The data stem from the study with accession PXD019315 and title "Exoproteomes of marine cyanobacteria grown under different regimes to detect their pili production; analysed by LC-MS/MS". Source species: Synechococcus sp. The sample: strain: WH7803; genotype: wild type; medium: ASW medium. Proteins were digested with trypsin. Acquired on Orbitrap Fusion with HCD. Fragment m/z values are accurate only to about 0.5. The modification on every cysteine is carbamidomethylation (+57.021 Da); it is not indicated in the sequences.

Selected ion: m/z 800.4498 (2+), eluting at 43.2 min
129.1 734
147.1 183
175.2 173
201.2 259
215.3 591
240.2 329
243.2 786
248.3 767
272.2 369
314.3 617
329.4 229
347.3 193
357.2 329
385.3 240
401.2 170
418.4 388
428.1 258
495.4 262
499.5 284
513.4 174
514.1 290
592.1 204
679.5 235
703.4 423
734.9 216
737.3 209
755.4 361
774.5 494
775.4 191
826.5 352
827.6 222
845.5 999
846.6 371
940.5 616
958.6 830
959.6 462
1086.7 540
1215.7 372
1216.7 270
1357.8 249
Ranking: {"LEAAEKLAAGLDAVTK": 0.99}
Mods: none
Error: -1.8 ppm
Backbone bonds with an ion: 12 of 15
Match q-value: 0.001
Fragment ions: y9 = 845.5, y10 = 958.6, b2 = 243.2, y2 = 248.3, y1-H2O = 129.1, b3 = 314.3, a2 = 215.3, y11 = 1086.7, y8 = 774.5, y10 isotope = 959.6, y7 = 703.4, y4 = 418.4, y12 = 1215.7, y9 isotope = 846.6, b7 = 755.4, b8 = 826.5, b5 = 514.1, y12 isotope = 1216.7, y14 = 1357.8, b4 = 385.3, y14²⁺ = 679.5, b8 isotope = 827.6, y15-H2O²⁺ = 734.9, b12²⁺ = 592.1, y3 = 347.3, y8 isotope = 775.4, y1 = 147.1